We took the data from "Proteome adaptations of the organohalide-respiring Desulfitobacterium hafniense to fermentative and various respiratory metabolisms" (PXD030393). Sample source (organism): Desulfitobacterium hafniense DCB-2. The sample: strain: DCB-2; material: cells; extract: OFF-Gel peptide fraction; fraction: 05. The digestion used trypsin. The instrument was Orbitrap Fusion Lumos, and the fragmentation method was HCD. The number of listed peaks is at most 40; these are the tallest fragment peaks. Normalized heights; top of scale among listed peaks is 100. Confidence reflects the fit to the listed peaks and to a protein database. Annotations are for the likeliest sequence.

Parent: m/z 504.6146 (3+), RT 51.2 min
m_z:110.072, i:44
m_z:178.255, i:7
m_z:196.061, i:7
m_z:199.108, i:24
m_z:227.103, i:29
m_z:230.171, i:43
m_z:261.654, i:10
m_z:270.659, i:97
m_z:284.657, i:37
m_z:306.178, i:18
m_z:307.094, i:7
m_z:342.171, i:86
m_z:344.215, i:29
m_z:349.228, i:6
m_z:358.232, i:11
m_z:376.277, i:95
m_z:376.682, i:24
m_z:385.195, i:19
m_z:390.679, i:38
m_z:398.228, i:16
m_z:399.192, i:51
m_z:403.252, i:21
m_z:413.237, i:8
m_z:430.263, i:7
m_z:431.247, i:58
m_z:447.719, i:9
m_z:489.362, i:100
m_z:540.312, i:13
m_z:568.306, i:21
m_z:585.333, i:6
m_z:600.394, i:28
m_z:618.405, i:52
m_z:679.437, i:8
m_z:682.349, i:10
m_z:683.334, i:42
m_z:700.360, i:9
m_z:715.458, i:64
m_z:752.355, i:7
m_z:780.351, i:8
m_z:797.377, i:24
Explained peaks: y1 +K[TMT6plex] 376.277, y2 +I 489.362, y3 +Q[Deamidated] 618.405, y4 +P 715.458, y4^2+ 358.232, b1 +[TMT6plex]-N 344.215, b2 +S 431.247, b3 +H 568.306, b3^2+ 284.657, b4 +D 683.334, b4^2+ 342.171, b5 +N 797.377, b5^2+ 399.192, b6^2+ +P 447.719, y3-H2O 600.394, b2-H2O 413.237, b5-NH3 780.351, b5-NH3^2+ 390.679, a2 403.252, a3 540.312, PQ[Deamidated]-CO internal 199.108, PQ[Deamidated] internal 227.103, imm. H 110.072, tag ion 230.171
Candidate: [TMT6plex]-NSHDNPQ[Deamidated]IK[TMT6plex]
Estimated probability: 0.99
Other contenders: none
Elemental formula: C59[13C]8H108N16[15N]2O21; Calculated mass: 1510.8146 Da; Share of listed intensity explained: 78%; Cleavages seen: 8 of 8; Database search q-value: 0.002; Source protein: Hydrogenase, Fe-only (Dhaf_4621, B8FXM1); Protein positions: 477-485; Residues the ladder does not order: none